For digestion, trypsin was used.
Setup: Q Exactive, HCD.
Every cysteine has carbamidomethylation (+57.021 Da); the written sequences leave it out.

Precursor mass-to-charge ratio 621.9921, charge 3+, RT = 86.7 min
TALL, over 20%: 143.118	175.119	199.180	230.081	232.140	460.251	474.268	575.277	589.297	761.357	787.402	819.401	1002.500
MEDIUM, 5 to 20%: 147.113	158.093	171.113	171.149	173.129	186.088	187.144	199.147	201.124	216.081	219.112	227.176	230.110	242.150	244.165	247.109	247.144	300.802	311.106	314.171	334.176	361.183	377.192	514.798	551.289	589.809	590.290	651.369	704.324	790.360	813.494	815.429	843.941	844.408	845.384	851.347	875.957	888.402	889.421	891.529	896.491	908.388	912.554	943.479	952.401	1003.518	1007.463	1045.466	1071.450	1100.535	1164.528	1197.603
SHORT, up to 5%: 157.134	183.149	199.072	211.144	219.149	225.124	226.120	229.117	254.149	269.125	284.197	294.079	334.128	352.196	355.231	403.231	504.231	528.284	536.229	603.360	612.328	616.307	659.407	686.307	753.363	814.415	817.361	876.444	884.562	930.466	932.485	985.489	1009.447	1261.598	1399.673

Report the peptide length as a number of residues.
It contains 16 residues.

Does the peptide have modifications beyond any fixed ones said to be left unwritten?
Yes. To be listed: oxidation on M10.

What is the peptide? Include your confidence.
LIGYRPLVTM(+15.99)DDAVER
Probability correct: 99%

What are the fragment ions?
{"y1-NH3": 158.093, "y1": 175.119, "a2": 199.180, "b2": 227.176, "b3": 284.197, "IGY internal": 334.176, "GYR internal": 377.192, "y3": 403.231, "y4": 474.268, "y5": 589.297, "b5": 603.360, "precursor-NH3+++": 616.307, "y6-H2O": 686.307, "y6": 704.324, "y14-CH4SO++": 787.402, "b7": 813.494, "y14++": 819.401, "y15-CH4SO++": 843.941, "y7": 851.347, "y15++": 875.957, "y8-CH4SO": 888.402, "b8": 912.554, "precursor++": 932.485, "y8": 952.401, "y11": 1261.598, "y12-H2O": 1399.673}

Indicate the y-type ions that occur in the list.
y1, y3, y4, y5, y6, y7, y8, y11, y14 and y15.

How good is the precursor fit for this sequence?
The computed m/z is 621.9926; the error is therefore -0.8 ppm.

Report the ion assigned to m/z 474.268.
m/z 474.268 corresponds to y4, i.e. the last 4 residues (AVER), charge 1+.